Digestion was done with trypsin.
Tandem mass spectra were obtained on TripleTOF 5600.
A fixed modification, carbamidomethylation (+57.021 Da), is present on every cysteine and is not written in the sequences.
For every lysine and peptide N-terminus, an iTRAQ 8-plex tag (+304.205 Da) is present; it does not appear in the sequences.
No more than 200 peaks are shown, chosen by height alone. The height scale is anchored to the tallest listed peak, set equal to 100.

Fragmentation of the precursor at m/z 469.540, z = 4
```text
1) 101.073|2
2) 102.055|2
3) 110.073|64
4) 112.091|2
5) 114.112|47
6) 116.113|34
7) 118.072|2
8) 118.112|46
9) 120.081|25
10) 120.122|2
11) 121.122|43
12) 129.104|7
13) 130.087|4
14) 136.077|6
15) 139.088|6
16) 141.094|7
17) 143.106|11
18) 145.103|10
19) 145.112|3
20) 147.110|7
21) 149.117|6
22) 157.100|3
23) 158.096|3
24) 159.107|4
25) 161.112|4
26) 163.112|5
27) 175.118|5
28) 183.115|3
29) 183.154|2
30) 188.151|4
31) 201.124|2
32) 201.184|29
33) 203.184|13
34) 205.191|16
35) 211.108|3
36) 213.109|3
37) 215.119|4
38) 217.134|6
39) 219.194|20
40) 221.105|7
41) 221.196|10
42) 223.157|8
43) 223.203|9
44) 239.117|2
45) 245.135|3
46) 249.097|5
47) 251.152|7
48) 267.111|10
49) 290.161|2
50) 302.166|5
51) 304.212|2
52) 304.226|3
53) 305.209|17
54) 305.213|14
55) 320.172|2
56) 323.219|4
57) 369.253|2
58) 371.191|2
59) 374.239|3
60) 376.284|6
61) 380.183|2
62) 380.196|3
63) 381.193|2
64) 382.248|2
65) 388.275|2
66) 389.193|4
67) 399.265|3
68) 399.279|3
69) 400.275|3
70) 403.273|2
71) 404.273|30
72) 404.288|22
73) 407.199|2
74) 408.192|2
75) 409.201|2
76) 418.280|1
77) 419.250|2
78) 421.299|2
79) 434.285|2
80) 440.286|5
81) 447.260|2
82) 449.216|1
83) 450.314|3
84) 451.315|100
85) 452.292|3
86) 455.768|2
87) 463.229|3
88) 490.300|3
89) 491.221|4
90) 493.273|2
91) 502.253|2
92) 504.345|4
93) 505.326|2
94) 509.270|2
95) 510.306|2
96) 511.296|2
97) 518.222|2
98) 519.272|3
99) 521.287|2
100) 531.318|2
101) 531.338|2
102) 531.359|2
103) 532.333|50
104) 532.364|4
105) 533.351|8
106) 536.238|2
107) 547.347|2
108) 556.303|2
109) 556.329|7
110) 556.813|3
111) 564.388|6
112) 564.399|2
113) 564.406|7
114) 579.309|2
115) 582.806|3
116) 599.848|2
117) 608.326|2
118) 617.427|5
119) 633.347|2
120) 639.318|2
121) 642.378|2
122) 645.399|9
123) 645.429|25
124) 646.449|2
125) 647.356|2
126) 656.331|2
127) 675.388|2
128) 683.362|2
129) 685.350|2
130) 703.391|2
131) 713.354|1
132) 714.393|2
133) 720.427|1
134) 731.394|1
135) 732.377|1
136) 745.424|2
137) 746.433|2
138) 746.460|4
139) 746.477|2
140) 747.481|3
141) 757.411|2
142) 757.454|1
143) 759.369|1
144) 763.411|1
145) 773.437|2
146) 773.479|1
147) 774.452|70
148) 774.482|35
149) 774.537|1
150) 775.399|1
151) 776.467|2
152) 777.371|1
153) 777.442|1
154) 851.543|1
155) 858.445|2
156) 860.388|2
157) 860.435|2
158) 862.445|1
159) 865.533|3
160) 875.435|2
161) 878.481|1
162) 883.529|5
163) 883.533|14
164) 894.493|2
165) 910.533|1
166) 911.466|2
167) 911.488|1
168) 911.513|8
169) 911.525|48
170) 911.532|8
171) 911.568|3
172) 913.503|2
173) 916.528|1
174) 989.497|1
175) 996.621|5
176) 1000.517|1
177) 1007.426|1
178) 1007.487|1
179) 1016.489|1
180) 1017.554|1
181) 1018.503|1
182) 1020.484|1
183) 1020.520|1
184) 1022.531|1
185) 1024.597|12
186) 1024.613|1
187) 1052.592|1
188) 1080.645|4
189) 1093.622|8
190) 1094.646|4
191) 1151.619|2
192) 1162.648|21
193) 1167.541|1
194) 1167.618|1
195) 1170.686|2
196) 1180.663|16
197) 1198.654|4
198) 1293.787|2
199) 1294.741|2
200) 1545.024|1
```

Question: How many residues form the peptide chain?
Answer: It contains 11 residues.

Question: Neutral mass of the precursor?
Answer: From (m/z − 1.00728) × 4 we get 1874.131 Da.

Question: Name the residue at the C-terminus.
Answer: The residue is lysine (K).

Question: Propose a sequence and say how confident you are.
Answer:
1) VQIEHISSLIK - firm, 99%

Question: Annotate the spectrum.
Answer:
* 102.06 = immonium E
* 110.07 = immonium H
* 114.11 = reporter
* 116.11 = reporter
* 118.11 = reporter
* 120.12 = reporter
* 121.12 = reporter
* 201.12 = int. IS
* 305.21 = cleaved tag
* 371.19 = int. QIE
* 376.28 = a1
* 404.29 = b1
* 434.29 = y1-17
* 447.26 = b5-18^2
* 451.32 = y1
* 493.27 = int. IEHI
* 504.35 = a2
* 532.33 = b2
* 556.33 = b7^2
* 564.40 = y2
* 599.85 = b8^2
* 617.43 = a3
* 645.43 = b3
* 747.48 = y4-17
* 774.45 = b4
* 851.54 = y5
* 883.53 = a5
* 894.49 = b5-17
* 911.53 = b5
* 1024.60 = b6
* 1093.62 = b7-18
* 1180.66 = b8-18
* 1198.65 = b8
* 1294.74 = b9-17